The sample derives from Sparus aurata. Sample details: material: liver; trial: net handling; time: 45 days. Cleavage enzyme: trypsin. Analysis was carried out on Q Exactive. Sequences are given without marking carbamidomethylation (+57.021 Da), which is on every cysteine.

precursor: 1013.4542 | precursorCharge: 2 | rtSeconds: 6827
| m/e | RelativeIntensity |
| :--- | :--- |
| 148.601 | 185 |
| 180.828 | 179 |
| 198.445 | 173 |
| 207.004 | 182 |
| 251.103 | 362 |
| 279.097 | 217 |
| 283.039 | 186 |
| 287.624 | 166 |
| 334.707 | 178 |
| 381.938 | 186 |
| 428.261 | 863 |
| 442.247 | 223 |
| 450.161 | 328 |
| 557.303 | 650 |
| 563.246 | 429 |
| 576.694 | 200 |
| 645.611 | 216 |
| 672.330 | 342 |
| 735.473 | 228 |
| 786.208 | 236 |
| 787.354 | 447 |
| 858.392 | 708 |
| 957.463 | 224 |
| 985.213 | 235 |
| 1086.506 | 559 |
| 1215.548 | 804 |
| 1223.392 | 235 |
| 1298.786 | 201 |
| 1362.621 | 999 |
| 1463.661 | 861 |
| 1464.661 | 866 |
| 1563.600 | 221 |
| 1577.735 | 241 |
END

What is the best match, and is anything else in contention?
DYGNLTFEEVADDEPVGR (prob. 0.99)

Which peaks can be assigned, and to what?
251.103	a2
279.097	b2
428.261	y4
450.161	b4
557.303	y5
563.246	b5
672.330	y6
787.354	y7
858.392	y8
957.463	y9
1086.506	y10
1215.548	y11
1362.621	y12
1463.661	y13
1464.661	y13 iso1

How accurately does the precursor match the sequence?
The calculated m/z equals 1013.4554; accordingly, the error equals -1.2 ppm.